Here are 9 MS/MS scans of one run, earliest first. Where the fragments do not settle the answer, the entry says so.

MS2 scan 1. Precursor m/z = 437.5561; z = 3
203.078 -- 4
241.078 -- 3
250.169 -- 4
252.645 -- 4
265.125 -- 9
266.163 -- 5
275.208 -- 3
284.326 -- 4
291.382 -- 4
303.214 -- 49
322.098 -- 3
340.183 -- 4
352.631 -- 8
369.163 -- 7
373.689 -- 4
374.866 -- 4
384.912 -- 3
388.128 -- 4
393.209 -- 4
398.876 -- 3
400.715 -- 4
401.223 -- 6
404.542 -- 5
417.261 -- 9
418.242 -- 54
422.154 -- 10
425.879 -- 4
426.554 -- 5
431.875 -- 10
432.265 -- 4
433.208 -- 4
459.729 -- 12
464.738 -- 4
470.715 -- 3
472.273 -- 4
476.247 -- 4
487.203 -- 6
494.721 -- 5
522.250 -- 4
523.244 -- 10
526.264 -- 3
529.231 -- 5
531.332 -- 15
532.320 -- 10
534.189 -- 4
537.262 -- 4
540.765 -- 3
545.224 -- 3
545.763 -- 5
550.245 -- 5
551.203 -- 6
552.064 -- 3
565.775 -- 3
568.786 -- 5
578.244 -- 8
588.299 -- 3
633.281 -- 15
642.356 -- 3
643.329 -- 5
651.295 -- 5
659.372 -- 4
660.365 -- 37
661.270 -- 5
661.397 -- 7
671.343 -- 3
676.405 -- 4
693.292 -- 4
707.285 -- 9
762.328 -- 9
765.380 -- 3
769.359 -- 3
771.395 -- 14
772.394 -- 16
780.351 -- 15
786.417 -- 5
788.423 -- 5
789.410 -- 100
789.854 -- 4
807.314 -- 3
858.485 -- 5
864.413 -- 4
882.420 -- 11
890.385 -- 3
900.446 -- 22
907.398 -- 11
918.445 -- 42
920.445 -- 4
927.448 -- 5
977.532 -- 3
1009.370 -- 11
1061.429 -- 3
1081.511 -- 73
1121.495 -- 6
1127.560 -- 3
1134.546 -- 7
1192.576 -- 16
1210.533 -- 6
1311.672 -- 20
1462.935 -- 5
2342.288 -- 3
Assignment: TKYEEEIN(+0.98)KR 99%
Mass error: -3.8 ppm
Assignments: y2 at 303.21, y3 at 418.24, y4 at 531.33, y4 2+ at 266.16, y5 at 660.37, y6 at 789.41, y7 at 918.45, y7 2+ at 459.73, y8 at 1081.51, b3 at 393.21, b4 at 522.25, b5 at 651.30, b6 at 780.35, b9 2+ at 568.79, y5-H2O at 642.36, y5-NH3 at 643.33, y6-H2O at 771.40, y6-NH3 at 772.39, y7-H2O at 900.45, y9-NH3 at 1192.58, b5-H2O at 633.28, b6-H2O at 762.33, precursor-NH3 3+ at 431.88, internal YEE at 422.15, internal EEIN(+0.98) at 487.20, internal KYEE at 550.25

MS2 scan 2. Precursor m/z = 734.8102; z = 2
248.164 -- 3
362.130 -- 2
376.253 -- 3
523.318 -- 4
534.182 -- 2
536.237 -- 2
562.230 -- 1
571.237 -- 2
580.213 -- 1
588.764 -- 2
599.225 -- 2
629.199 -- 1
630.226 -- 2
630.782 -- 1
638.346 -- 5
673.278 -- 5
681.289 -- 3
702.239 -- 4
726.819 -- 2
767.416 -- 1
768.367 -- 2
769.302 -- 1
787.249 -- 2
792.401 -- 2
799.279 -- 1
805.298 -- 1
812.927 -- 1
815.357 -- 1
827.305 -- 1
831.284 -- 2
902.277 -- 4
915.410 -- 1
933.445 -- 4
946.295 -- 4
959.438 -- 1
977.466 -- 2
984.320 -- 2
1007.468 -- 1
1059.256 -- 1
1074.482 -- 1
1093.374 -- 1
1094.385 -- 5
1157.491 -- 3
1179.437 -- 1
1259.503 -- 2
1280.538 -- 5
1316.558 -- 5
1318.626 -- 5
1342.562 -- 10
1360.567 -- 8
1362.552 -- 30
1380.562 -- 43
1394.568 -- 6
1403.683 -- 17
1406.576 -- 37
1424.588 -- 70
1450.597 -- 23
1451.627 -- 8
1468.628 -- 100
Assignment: TM(+15.99)QDSVEDFKTK, carrying an aluminium ion in place of three protons (+23.958 Da) at an undetermined site 40%
Assignments: y2 at 248.16, y3 at 376.25, y4 at 523.32, y5 at 638.35, y8 at 977.47, b7 at 831.28, b8 at 946.30, b9 at 1093.37, y8-H2O at 959.44, y9-H2O at 1074.48

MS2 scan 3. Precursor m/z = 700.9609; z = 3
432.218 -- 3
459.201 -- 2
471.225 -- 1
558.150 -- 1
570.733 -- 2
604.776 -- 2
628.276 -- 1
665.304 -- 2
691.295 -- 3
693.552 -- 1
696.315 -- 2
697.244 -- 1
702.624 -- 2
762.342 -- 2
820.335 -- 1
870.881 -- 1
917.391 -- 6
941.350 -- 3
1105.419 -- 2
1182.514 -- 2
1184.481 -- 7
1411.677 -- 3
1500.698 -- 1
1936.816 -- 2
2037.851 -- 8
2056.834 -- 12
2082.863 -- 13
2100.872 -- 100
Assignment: M(+15.99)DVTDKYKYPEGSDQER and an aluminium ion in place of three protons (+23.958 Da), position not fixed by the fragments 40%
Assignments: y3 at 432.22, y6 at 691.30, y7 at 820.34, y8 at 917.39, y8 2+ at 459.20, y10 2+ at 604.78, b9 at 1184.48, y16-NH3 at 1936.82, precursor at 2100.87

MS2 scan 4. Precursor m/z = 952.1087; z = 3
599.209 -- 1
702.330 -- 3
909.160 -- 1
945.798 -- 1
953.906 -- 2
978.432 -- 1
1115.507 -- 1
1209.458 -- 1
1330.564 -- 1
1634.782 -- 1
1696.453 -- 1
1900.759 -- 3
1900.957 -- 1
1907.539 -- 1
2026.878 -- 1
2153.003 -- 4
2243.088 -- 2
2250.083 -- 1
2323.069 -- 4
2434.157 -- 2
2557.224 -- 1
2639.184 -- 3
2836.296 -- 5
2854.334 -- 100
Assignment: SQTSQAVTGGHTQIQAGSHTETVEQ(+0.98)DR 50%
Assignments: y8 at 978.43, y9 at 1115.51, y12 at 1330.56, y20 at 2153.00, y22 at 2323.07, y25 at 2639.18, b7 at 702.33, y23-NH3 at 2434.16, b17-H2O at 1634.78

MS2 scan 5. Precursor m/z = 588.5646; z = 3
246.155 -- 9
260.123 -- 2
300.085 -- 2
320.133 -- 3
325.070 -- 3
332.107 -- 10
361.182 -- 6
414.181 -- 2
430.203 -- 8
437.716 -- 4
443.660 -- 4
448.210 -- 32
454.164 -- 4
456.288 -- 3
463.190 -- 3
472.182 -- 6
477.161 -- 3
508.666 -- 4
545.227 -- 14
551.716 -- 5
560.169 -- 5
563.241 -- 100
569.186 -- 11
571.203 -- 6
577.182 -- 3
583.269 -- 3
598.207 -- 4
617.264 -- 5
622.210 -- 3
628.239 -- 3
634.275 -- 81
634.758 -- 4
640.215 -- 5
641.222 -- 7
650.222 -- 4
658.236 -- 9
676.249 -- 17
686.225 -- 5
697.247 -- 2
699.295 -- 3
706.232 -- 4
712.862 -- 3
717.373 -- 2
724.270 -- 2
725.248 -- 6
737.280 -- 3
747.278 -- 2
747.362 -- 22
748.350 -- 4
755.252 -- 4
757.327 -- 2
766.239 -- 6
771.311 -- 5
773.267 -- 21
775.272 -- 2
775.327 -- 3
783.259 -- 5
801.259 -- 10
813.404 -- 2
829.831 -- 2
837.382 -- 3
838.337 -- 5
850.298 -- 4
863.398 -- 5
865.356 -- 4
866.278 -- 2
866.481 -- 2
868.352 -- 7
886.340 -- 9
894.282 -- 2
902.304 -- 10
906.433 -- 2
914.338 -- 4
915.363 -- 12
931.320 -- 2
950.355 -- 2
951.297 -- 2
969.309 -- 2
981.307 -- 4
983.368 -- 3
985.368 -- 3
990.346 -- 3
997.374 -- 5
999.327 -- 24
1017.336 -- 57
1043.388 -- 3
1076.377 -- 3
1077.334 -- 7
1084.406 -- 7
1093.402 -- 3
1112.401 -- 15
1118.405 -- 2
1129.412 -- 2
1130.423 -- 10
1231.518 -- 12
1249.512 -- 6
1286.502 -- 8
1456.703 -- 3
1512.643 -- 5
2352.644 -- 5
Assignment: SEDFGVNEDLADSDAR and an aluminium ion in place of three protons (+23.958 Da), position not fixed by the fragments 90%
Assignments: y2 at 246.16, y3 at 361.18, y4 at 448.21, y5 at 563.24, y6 at 634.28, y7 at 747.36, y8 at 886.34, y10 at 1129.41, b3 at 332.11, b9 at 1017.34, b10 at 1130.42, y4-H2O at 430.20, y5-H2O at 545.23, y9-H2O at 997.37, y12-NH3 2+ at 634.76, y15-H2O 2+ at 829.83, b6-H2O at 617.26, b9-H2O at 999.33, b10-H2O at 1112.40

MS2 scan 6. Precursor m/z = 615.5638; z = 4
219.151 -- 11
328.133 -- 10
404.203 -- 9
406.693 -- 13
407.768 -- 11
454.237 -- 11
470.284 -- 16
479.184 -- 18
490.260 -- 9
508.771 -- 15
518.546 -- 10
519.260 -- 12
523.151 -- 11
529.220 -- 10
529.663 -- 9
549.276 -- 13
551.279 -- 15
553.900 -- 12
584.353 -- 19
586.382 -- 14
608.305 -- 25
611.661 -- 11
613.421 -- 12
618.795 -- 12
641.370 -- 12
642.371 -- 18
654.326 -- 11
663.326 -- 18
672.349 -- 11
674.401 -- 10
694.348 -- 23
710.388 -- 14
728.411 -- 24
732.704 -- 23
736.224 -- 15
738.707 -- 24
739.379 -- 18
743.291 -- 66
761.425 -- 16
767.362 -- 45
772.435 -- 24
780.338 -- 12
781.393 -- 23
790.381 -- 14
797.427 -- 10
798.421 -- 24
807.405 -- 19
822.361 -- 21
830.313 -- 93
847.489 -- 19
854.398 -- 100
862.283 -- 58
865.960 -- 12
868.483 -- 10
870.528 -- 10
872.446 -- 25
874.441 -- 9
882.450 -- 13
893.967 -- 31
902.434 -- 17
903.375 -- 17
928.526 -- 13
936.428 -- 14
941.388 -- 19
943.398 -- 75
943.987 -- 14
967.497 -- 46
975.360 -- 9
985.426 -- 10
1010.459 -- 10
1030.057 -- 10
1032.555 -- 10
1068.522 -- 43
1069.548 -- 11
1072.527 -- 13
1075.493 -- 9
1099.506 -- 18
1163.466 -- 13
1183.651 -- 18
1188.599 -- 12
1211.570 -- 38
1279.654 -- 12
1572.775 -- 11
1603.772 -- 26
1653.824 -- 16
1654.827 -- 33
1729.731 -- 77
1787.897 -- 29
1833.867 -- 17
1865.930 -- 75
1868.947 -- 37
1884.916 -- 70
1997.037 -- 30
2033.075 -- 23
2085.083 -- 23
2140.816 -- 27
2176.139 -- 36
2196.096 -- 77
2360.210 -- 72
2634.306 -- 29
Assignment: VFQSLPHEN(+0.98)KPLTLSNYQTNK 30%; else VFQ(+0.98)SLPHENKPLTLSNYQTNK 20%; else VFQSLPHENKPLTLSNYQTNK selected as M+1 15%
Assignments, assuming the first: y4 at 490.26, y6 at 767.36, y7 at 854.40, y8 at 967.50, y9 at 1068.52, y15 at 1787.90, y16 at 1884.92, y18 at 2085.08, y20 at 2360.21, y19-NH3 at 2196.10, a2 at 219.15, internal PHEN(+0.98) at 479.18

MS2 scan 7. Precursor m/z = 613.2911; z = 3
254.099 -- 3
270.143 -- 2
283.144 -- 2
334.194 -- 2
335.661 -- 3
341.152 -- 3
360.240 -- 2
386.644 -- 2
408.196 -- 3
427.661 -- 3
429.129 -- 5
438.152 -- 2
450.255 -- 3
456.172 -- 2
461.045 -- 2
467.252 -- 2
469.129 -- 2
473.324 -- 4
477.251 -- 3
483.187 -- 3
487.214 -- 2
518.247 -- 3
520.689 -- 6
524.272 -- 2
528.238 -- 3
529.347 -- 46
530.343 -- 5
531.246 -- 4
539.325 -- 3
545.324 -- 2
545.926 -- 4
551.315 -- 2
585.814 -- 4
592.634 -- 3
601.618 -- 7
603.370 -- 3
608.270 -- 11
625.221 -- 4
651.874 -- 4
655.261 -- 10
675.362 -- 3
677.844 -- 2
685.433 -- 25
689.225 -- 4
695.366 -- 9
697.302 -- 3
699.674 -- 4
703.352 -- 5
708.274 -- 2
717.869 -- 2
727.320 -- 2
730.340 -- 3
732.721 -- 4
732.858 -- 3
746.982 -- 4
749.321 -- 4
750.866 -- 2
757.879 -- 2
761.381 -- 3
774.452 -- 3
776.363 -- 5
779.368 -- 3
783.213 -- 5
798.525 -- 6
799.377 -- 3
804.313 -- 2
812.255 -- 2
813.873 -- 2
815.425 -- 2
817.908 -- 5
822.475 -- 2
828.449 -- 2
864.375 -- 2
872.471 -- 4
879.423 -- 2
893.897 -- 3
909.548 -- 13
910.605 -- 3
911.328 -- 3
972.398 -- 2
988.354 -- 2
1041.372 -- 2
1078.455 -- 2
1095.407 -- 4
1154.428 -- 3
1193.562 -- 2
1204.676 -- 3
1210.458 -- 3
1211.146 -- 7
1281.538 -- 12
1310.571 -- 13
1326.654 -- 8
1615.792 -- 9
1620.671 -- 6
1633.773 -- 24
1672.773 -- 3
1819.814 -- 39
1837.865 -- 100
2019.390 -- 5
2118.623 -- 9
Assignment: no confident match

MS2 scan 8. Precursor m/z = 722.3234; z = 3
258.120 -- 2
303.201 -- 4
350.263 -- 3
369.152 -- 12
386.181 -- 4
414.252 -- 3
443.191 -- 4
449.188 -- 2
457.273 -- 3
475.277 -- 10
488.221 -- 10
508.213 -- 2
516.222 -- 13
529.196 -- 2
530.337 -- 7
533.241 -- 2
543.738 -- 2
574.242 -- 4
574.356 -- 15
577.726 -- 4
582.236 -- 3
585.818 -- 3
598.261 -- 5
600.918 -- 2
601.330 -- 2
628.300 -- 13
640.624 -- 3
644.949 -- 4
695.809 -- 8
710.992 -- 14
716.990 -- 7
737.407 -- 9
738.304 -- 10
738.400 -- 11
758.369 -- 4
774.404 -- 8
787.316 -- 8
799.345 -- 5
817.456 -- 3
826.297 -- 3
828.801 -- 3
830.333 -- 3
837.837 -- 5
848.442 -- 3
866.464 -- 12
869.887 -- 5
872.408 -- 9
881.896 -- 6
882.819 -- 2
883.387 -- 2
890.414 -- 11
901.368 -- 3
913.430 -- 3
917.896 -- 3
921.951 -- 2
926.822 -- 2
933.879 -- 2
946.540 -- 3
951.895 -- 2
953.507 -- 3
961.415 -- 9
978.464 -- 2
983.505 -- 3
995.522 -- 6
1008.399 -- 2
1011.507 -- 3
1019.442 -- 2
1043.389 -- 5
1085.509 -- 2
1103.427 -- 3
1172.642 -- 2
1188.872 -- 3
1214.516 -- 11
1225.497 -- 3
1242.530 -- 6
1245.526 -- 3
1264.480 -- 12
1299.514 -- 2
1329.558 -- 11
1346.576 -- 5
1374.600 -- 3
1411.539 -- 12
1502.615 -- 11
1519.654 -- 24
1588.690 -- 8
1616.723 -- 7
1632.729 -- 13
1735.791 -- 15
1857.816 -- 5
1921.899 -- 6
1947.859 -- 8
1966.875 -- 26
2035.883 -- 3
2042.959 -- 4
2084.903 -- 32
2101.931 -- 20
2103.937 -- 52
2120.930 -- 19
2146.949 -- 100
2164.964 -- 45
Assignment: QAWFIENEEQEYVQTVK plus an aluminium ion in place of three protons (+23.958 Da), site not determined 40%
Assignments: y5 at 574.36, y6 at 737.41, y7 at 866.46, y12 at 1519.65, y13 at 1632.73, y14 2+ at 890.41, b3 at 386.18, b4 at 533.24, b6 at 799.35, b10 at 1299.51, y4-H2O at 457.27, y7-H2O at 848.44, y12-NH3 at 1502.62, y14-NH3 2+ at 881.90, y15-H2O at 1947.86, b3-NH3 at 369.15, b4-NH3 at 516.22, b11-NH3 at 1411.54, precursor at 2164.96

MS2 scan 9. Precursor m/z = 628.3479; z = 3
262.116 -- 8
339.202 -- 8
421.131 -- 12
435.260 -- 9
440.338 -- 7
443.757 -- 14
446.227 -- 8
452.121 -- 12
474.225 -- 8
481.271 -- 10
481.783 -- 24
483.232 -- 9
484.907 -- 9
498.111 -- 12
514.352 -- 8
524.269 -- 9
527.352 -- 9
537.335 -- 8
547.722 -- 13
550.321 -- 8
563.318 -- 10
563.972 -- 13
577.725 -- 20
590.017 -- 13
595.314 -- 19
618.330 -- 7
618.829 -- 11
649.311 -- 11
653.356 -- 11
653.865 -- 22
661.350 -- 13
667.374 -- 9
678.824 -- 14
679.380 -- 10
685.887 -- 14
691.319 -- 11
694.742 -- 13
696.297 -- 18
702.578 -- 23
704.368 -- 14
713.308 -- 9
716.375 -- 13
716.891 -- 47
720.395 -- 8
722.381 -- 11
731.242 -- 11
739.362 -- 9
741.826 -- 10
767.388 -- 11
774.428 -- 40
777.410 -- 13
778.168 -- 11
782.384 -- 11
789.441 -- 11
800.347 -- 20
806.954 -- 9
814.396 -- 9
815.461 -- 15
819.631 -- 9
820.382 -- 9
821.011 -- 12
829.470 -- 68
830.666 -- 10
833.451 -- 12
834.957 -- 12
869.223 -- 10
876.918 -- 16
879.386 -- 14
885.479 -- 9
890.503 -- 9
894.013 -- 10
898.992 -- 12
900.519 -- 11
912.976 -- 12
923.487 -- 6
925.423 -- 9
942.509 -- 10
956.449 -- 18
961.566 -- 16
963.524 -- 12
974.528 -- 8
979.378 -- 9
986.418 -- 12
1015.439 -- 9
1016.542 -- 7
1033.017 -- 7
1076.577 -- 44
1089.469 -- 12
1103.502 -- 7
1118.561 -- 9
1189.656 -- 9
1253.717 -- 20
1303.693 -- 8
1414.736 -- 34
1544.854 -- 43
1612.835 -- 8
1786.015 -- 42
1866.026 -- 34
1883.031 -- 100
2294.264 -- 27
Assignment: PQLLQNIN(+0.98)GIIEAFRR 90%
Mass error: -10.9 ppm
Assignments: y8 at 961.57, y9 at 1076.58, y10 at 1189.66, y11 at 1303.69, y12 2+ at 716.38, y13 at 1544.85, y14 2+ at 829.47, y15 at 1786.02, b3 at 339.20, y5-NH3 at 661.35, y6-NH3 at 774.43, y12-NH3 at 1414.74, b4-NH3 at 435.26, b5-NH3 at 563.32, precursor at 1883.03

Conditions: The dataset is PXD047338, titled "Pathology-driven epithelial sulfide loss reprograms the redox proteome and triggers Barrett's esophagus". Source organism: Homo sapiens. Sample details: material: esophageal biopsy. Proteolysis was carried out with trypsin. These spectra were measured on timsTOF Pro 2.